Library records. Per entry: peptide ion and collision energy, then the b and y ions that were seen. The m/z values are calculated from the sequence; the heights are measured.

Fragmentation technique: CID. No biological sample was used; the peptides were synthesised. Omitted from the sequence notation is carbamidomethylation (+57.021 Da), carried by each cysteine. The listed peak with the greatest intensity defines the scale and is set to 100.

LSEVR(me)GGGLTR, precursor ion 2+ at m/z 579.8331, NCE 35
175.119 | 5.0 <y1>
201.123 | 3.0 <b2>
276.167 | 3.0 <y2>
328.690 | 1.0 <b6++>
330.166 | 3.0 <b3>
357.201 | 4.0 <b7++>
365.720 | 2.0 <y7++>
389.251 | 1.0 <y3>
415.254 | 100.0 <y8++>
429.234 | 3.0 <b4>
442.253 | 2.0 <b9++>
446.272 | 2.0 <y4>
479.775 | 4.0 <y9++>
492.777 | 2.0 <b10++>
503.294 | 4.0 <y5>
523.291 | 7.0 <y10++>
560.315 | 32.0 <y6>
599.351 | 4.0 <b5>
656.373 | 2.0 <b6>
713.394 | 5.0 <b7>
770.416 | 3.0 <b8>
883.500 | 11.0 <b9>
984.547 | 15.0 <b10>

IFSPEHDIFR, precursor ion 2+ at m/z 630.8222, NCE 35
261.160 | 8.0 <b2>
322.187 | 2.0 <y2>
344.182 | 6.0 <y5++>
348.192 | 9.0 <b3>
408.704 | 2.0 <y6++>
413.690 | 1.0 <b7++>
435.271 | 7.0 <y3>
457.230 | 26.0 <y7++>
500.746 | 100.0 <y8++>
550.298 | 7.0 <y4>
574.287 | 21.0 <b5>
687.357 | 13.0 <y5>
711.346 | 2.0 <b6>
816.400 | 3.0 <y6>
826.373 | 5.0 <b7>
913.453 | 41.0 <y7>
939.457 | 1.0 <b8>
1000.485 | 27.0 <y8>
1086.526 | 2.0 <b9>
1147.553 | 1.0 <y9>

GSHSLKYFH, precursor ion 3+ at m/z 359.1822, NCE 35
145.061 | 7.0 <b2>
156.077 | 27.0 <y1>
233.608 | 16.0 <y3++>
282.120 | 5.0 <b3>
297.655 | 7.0 <y4++>
303.145 | 12.0 <y2>
305.669 | 15.0 <b6++>
369.152 | 7.0 <b4>
387.201 | 4.0 <b7++>
397.713 | 27.0 <y6++>
460.735 | 16.0 <b8++>
466.208 | 100.0 <y3>
482.236 | 10.0 <b5>
509.759 | 6.0 <y8++>
594.303 | 6.0 <y4>
610.331 | 3.0 <b6>
707.388 | 1.0 <y5>
794.420 | 2.0 <y6>

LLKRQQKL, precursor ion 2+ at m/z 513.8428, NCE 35
227.175 | 2.0 <b2>
260.197 | 2.0 <y2>
336.711 | 1.0 <y5++>
355.270 | 3.0 <b3>
384.248 | 5.0 <b6++>
388.255 | 2.0 <y3>
400.759 | 12.0 <y6++>
448.295 | 100.0 <b7++>
457.301 | 39.0 <y7++>
639.430 | 1.0 <b5>
672.415 | 6.0 <y5>
767.489 | 9.0 <b6>
800.510 | 6.0 <y6>
913.594 | 1.0 <y7>

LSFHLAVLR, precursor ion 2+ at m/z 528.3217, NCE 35
175.119 | 32.2 <y1>
201.123 | 8.5 <b2>
229.658 | 5.1 <y4++>
243.129 | 1.7 <b4++>
286.200 | 6.8 <y5++>
288.203 | 28.8 <y2>
299.671 | 1.7 <b5++>
348.192 | 3.4 <b3>
354.729 | 88.1 <y6++>
384.724 | 6.8 <b7++>
387.271 | 25.4 <y3>
428.264 | 81.3 <y7++>
441.266 | 13.6 <b8++>
458.309 | 100.0 <y4>
471.780 | 61.0 <y8++>
485.251 | 49.1 <b4>
571.393 | 98.3 <y5>
598.335 | 33.9 <b5>
669.372 | 16.9 <b6>
708.452 | 42.4 <y6>
768.440 | 16.9 <b7>
855.520 | 15.3 <y7>
881.524 | 15.3 <b8>
942.552 | 3.4 <y8>

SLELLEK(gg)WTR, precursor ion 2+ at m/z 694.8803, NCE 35
201.123 | 5.0 <b2>
276.167 | 20.0 <y2>
330.166 | 25.0 <b3>
417.217 | 4.0 <y5++>
443.250 | 26.0 <b4>
462.246 | 55.0 <y3>
464.261 | 2.0 <b7++>
473.759 | 5.0 <y6++>
530.301 | 15.0 <y7++>
556.334 | 17.0 <b5>
557.301 | 5.0 <b8++>
594.822 | 37.0 <y8++>
607.824 | 2.0 <b9++>
651.364 | 10.0 <y9++>
685.377 | 66.0 <b6>
704.384 | 51.0 <y4>
833.426 | 100.0 <y5>
927.515 | 29.0 <b7>
946.510 | 59.0 <y6>
1059.595 | 30.0 <y7>
1113.594 | 20.0 <b8>
1188.637 | 8.0 <y8>
1214.642 | 21.0 <b9>

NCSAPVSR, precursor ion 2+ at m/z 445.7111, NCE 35
229.640 | 2.0 <y4++>
262.151 | 6.0 <y2>
275.081 | 55.0 <b2>
361.219 | 2.0 <y3>
362.113 | 7.0 <b3>
388.690 | 17.0 <y7++>
433.150 | 11.0 <b4>
458.272 | 36.0 <y4>
529.309 | 23.0 <y5>
530.203 | 7.0 <b5>
616.341 | 100.0 <y6>
629.271 | 3.0 <b6>
716.303 | 2.0 <b7>

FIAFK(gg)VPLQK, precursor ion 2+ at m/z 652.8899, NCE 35
261.160 | 14.0 <b2>
275.171 | 2.0 <y2>
332.197 | 12.0 <b3>
388.255 | 2.0 <y3>
413.761 | 6.0 <y6++>
479.265 | 6.0 <b4>
485.308 | 100.0 <y4>
487.295 | 24.0 <y7++>
522.814 | 73.0 <y8++>
579.837 | 5.0 <b9++>
584.377 | 39.0 <y5>
721.403 | 20.0 <b5>
820.472 | 60.0 <b6>
826.515 | 25.0 <y6>
917.524 | 2.0 <b7>
973.583 | 20.0 <y7>
1030.608 | 3.0 <b8>
1044.620 | 32.0 <y8>
1158.667 | 9.0 <b9>

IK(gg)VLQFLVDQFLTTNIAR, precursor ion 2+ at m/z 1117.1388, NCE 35
356.229 | 7.0 <b2>
359.240 | 4.0 <y3>
455.298 | 25.0 <b3>
473.283 | 17.0 <y4>
532.298 | 4.0 <y9++>
568.382 | 18.0 <b4>
574.331 | 32.0 <y5>
585.848 | 3.0 <b9++>
639.346 | 5.0 <y11++>
649.877 | 2.0 <b10++>
675.378 | 81.0 <y6>
696.440 | 30.0 <b5>
723.411 | 5.0 <b11++>
769.422 | 4.0 <y13++>
788.462 | 46.0 <y7>
830.477 | 3.0 <b13++>
833.452 | 4.0 <y14++>
843.509 | 33.0 <b6>
881.001 | 2.0 <b14++>
889.994 | 3.0 <y15++>
935.531 | 44.0 <y8>
939.528 | 14.0 <y16++>
956.593 | 45.0 <b7>
994.564 | 7.0 <b16++>
1030.083 | 5.0 <b17++>
1055.661 | 100.0 <b8>
1060.597 | 45.0 <y17++>
1063.589 | 83.0 <y9>
1170.688 | 42.0 <b9>
1178.616 | 100.0 <y10>
1277.685 | 78.0 <y11>
1298.747 | 24.0 <b10>
1390.769 | 67.0 <y12>
1445.815 | 21.0 <b11>
1537.837 | 68.0 <y13>
1558.899 | 42.0 <b12>
1659.947 | 12.0 <b13>
1665.896 | 32.0 <y14>
1760.995 | 12.0 <b14>
1778.980 | 36.0 <y15>
1875.037 | 3.0 <b15>
1878.048 | 24.0 <y16>
1988.122 | 8.0 <b16>

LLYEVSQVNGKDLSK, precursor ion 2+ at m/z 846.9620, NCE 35
347.229 | 11.0 <y3>
381.211 | 1.0 <y7++>
390.239 | 8.0 <b3>
430.745 | 2.0 <y8++>
462.256 | 20.0 <y4>
494.775 | 3.0 <y9++>
519.281 | 20.0 <b4>
538.291 | 5.0 <y10++>
587.825 | 10.0 <y11++>
590.351 | 9.0 <y5>
616.338 | 3.0 <b11++>
618.350 | 15.0 <b5>
647.372 | 27.0 <y6>
652.346 | 6.0 <y12++>
673.851 | 4.0 <b12++>
705.382 | 11.0 <b6>
730.393 | 4.0 <b13++>
733.878 | 100.0 <y13++>
761.415 | 54.0 <y7>
773.909 | 5.0 <b14++>
790.420 | 21.0 <y14++>
833.440 | 7.0 <b7>
860.484 | 23.0 <y8>
932.509 | 13.0 <b8>
988.542 | 17.0 <y9>
1046.552 | 2.0 <b9>
1075.574 | 93.0 <y10>
1103.573 | 4.0 <b10>
1174.643 | 44.0 <y11>
1231.668 | 1.0 <b11>
1303.685 | 16.0 <y12>
1346.695 | 32.0 <b12>
1459.779 | 12.0 <b13>
1466.749 | 8.0 <y13>
1546.811 | 8.0 <b14>